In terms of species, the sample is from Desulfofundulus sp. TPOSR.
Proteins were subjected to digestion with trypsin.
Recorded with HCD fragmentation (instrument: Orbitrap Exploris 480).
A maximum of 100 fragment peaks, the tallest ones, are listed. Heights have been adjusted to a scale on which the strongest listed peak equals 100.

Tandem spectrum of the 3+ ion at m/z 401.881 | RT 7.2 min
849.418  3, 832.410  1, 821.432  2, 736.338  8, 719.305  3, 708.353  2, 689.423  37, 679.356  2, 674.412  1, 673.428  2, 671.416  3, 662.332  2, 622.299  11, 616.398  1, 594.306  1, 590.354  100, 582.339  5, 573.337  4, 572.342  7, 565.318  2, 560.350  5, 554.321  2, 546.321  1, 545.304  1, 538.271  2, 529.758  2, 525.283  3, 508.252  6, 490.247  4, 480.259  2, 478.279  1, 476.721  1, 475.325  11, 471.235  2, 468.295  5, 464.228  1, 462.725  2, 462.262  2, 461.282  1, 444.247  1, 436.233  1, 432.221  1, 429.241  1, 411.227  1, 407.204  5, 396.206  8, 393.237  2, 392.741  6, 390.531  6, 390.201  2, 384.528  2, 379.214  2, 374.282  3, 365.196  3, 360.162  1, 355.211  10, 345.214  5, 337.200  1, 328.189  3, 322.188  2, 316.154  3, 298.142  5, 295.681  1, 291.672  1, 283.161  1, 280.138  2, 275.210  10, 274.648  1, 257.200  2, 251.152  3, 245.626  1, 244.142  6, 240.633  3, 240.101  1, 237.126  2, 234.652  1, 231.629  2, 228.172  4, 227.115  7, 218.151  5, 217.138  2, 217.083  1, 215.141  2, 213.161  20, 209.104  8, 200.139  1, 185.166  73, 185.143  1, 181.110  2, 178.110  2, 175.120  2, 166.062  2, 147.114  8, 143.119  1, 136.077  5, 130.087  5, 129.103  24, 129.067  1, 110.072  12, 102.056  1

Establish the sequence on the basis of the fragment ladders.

For the precursor at m/z 401.881 in charge state 3+, the neutral mass is 1202.621 Da.

y series, C-terminal residue first, counted from water plus a proton (19.018):
y1 147.114: +128.096 = K
y2 218.151: +71.037 = A
y3 355.211: +137.060 = H
y4 468.295: +113.084 = L/I
y5 582.339: +114.044 = N
Gap between the last y ion and the whole peptide (MH+): 621.29 = a gap, not read here

b ladder from the N-terminus, baseline proton = 1.007:
b2 244.142: +243.135 = maybe D + K, or R + S; order not shown
b3 407.204: +163.062 = Y
b4 508.252: +101.048 = T
b5 622.299: +114.047 = N
b6 736.338: +114.039 = N
b7 849.418: +113.080 = L/I
Remainder from the last b ion to MH+ minus water: 336.20 = a gap, not read here

These singly charged ions give only part of the sequence: [gap 243.135]YTNNLHAK. L stands for leucine or isoleucine, which have the same mass.

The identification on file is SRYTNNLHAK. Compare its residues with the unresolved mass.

The gap of 243.135 is SR, calculated 243.133.
Its calculated mass is 1202.616 Da, and the precursor gives 1202.621.

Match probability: 99%
What each peak is: 110.072: H immonium, 129.103: y_1-H2O, 130.087: y_1-NH3, 136.077: Y immonium, 147.114: y_1, 178.110: y_3++, 200.139: y_2-H2O, 218.151: y_2, 227.115: b_2-NH3, 234.652: y_4++, 244.142: b_2, 245.626: b_4-H2O++, 283.161: y_5-NH3++, 291.672: y_5++, 322.188: LHA internal, 337.200: y_3-H2O, 355.211: y_3, 360.162: b_6-NH3++, 365.196: NLH internal, 379.214: a_3, 396.206: precursor-NH3+++, 407.204: b_3, 436.233: NLHA internal, 468.295: y_4, 480.259: a_4, 490.247: b_4-H2O, 508.252: b_4, 565.318: y_5-NH3, 582.339: y_5, 594.306: a_5, 622.299: b_5, 679.356: y_6-NH3, 719.305: b_6-NH3, 736.338: b_6, 821.432: a_7, 832.410: b_7-NH3, 849.418: b_7